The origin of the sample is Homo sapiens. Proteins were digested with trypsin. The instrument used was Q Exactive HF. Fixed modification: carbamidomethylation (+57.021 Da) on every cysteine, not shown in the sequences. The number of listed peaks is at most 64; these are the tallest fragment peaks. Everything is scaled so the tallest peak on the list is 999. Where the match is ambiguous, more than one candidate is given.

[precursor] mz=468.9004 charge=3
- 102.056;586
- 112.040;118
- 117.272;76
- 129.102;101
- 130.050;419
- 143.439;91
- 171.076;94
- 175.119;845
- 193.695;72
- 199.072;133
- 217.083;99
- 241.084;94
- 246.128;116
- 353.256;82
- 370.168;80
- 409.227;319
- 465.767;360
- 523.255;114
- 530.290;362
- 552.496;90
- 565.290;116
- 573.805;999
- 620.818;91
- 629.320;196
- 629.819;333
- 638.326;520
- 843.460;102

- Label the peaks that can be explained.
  {"175.119": "y1 +R", "409.227": "y6++", "465.767": "y7++ +L", "530.290": "y8++ +E", "573.805": "y9++ +S", "638.326": "y10++ +E", "130.050": "b1 +(ac)-S", "565.290": "y9-NH3++", "629.320": "y10-H2O++", "629.819": "y10-NH3++", "241.084": "b2-H2O", "102.056": "a1", "199.072": "internal ES-H2O", "217.083": "internal ES"}

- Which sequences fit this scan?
  1. (ac)-SESELGRKWDR - firm

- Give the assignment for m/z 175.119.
  m/z: 175.119 | Ion: y1 | Description: the last residue (R), charge 1+

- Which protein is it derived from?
  MICOS complex subunit MIC10 (MICOS10, Q5TGZ0), residues 2 to 12.

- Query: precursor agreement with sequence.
  Theory gives m/z 468.9004; the error is then 0.0 ppm.

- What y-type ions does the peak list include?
  y1, y6, y7, y8, y9 and y10.